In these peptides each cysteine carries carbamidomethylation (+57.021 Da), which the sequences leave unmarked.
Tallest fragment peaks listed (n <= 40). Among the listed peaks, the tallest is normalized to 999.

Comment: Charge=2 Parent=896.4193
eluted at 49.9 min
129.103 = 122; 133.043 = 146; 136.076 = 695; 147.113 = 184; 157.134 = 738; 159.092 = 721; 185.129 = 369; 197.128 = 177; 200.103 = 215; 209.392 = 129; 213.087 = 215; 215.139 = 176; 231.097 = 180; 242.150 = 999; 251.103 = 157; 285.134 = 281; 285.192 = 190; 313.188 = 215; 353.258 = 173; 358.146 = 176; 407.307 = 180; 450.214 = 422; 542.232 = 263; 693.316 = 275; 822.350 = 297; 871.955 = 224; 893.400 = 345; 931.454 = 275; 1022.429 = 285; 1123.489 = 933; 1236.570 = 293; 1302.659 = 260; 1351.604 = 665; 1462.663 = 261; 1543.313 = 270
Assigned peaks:
450.214  y3
693.316  y5
822.350  y6
893.400  y7
1022.429  y8
1123.489  y9
1236.570  y10
1351.604  y11
185.129  b2
242.150  b3
313.188  b4
1462.663  b14-NH3
157.134  a2
285.192  a4
197.128  LT-H2O internal
200.103  AQ internal
213.087  TE-H2O internal
215.139  LT internal
231.097  TE internal
285.134  HF internal
159.092  Imm-W
Interpretation: ALGAQDLTEAEGWHFF (confident)
Mods: none | Error: -1.3 ppm | Explained intensity: 72% | Bond coverage: 11 of 15 | Source protein: Thialysine N-epsilon-acetyltransferase (SAT2, Q96F10) | Residues the ladder does not order: A1-L2, G12-W13, H14-F16

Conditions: The origin of the sample is Homo sapiens. The sample: run type: fraction series; strain: MHCC97H; material: cells; health: hepatocellular carcinoma; method: Q Exactive, data-dependent LC-MS/MS; fraction: fraction 8. Precursors were fragmented using HCD.